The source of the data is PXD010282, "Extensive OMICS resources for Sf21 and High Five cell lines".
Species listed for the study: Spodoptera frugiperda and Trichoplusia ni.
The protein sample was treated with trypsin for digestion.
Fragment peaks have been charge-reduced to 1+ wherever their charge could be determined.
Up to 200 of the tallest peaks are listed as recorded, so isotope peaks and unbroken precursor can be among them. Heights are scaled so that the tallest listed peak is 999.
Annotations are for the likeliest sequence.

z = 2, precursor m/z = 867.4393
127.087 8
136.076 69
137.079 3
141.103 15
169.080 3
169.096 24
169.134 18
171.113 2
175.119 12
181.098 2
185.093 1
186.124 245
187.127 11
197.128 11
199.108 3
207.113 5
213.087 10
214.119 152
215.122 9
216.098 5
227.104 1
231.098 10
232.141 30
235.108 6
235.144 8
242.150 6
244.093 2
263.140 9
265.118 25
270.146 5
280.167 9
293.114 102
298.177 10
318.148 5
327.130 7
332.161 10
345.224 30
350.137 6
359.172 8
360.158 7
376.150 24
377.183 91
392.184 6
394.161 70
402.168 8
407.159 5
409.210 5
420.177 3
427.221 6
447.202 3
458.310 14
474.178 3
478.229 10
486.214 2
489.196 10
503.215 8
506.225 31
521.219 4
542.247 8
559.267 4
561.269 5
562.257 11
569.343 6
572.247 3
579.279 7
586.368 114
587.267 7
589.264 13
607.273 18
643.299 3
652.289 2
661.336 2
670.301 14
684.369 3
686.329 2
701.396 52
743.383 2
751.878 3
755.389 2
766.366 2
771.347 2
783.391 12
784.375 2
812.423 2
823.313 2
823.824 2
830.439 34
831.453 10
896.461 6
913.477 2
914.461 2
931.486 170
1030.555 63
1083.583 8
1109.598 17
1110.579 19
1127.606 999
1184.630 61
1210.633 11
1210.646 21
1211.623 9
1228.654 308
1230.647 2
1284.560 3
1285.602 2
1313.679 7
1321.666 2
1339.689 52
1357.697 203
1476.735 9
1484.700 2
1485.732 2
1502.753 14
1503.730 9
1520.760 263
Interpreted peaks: y(1) +R at 175.12 | y(2) +G at 232.14 | y(3) +L at 345.22 | y(4) +I at 458.31 | y(5) +Q at 586.37 | y(6) +D at 701.40 | y(7) +E at 830.44 | y(8) +T at 931.49 | y(9) +V at 1030.56 | y(10) +P at 1127.61 | y(11) +T at 1228.65 | y(12) +E at 1357.70 | y(13) +Y at 1520.76 | b(2) +NV at 214.12 | b(3) +Y at 377.18 | b(4) +E at 506.23 | b(5) +T at 607.27 | b(13) at 1502.75 | y(5)-NH3 at 569.34 | y(6)-NH3 at 684.37 | y(7)-H2O at 812.42 | y(8)-H2O at 913.48 | y(8)-NH3 at 914.46 | y(10)-H2O at 1109.60 | y(10)-NH3 at 1110.58 | y(11)-H2O at 1210.65 | y(12)-H2O at 1339.69 | y(13)-NH3 at 1503.73 | y(13)-H2O++ at 751.88 | b(3)-H2O at 359.17 | b(3)-NH3 at 360.16 | b(4)-NH3 at 489.20 | b(5)-H2O at 589.26 | a(2) at 186.12 | a(4) at 478.23 | a(5) at 579.28 | int PV-CO at 169.13 | int LG at 171.11 | int TP-H2O at 181.10 | int PV at 197.13 | int TP at 199.11 | int ET-H2O at 213.09 | int DQ-CO at 216.10 | int ET at 231.10 | int VY-CO at 235.14 | int QI at 242.15 | int DQ at 244.09 | int VY at 263.14 | int YE-CO at 265.12 | int TPV-H2O at 280.17 | int YE at 293.11 | int TPV at 298.18 | int YET-H2O at 376.15 | int VYE at 392.18 | int YET at 394.16 | int ETPV at 427.22 | int PVTED at 542.25 | int PVTEDQ at 670.30 | imm(Y) at 136.08 | imm(Y) isotope at 137.08 | a(2) isotope at 187.13 | b(2) isotope at 215.12
Top hit: NVYETPVTEDQILGR [confident, 99%]
Modified residues: none; Calculated mass: 1732.8632 Da; Precursor mass error: +0.5 ppm; Intensity explained: 91%; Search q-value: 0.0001; Source protein: 39S ribosomal protein L37, mitochondrial (LOC113504867, A0A7E5WS78); Protein positions: 296-310